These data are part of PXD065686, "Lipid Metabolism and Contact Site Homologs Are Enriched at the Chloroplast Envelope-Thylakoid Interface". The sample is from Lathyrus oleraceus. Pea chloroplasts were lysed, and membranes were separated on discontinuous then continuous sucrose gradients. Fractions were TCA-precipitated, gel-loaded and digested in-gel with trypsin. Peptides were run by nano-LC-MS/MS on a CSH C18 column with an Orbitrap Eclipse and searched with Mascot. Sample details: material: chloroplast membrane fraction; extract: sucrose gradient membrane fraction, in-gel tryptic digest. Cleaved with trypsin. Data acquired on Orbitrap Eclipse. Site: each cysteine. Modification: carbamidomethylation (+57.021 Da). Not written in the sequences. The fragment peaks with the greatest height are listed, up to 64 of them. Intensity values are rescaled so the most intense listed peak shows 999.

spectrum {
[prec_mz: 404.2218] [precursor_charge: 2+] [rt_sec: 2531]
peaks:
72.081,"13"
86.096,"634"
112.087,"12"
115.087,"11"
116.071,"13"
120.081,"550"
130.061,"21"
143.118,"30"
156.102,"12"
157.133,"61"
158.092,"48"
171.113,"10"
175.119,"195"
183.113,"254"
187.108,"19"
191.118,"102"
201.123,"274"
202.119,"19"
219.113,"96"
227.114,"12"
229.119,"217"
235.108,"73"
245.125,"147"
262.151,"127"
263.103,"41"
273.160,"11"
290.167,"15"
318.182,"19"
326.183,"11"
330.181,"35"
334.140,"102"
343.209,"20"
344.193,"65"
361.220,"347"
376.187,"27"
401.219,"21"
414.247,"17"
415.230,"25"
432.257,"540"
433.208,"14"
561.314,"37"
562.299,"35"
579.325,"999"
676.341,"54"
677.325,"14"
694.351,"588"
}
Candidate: LDFAVSR (near certain, 99%)
PTMs: none
Chemical formula: C36H58N10O11
Mass error: +0.5 ppm
Intensity explained: 92%
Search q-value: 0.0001
Order not shown by the fragments: none
Peaks accounted for:
175.119: y1 +R
262.151: y2 +S
361.220: y3 +V
432.257: y4 +A
579.325: y5 +F
290.167: y5(2+)
694.351: y6 +D
229.119: b2 +LD
376.187: b3 +F
158.092: y1-17
245.125: y2-17
343.209: y3-18
344.193: y3-17
414.247: y4-18
415.230: y4-17
561.314: y5-18
562.299: y5-17
676.341: y6-18
677.325: y6-17
201.123: a2
143.118: AV-28 internal
171.113: AV internal
187.108: VS internal
191.118: FA-28 internal
219.113: FA internal
235.108: DF-28 internal
263.103: DF internal
318.182: FAV internal
334.140: DFA internal
433.208: DFAV internal
72.081: imm V
86.096: imm L/I
112.087: imm R-17
120.081: imm F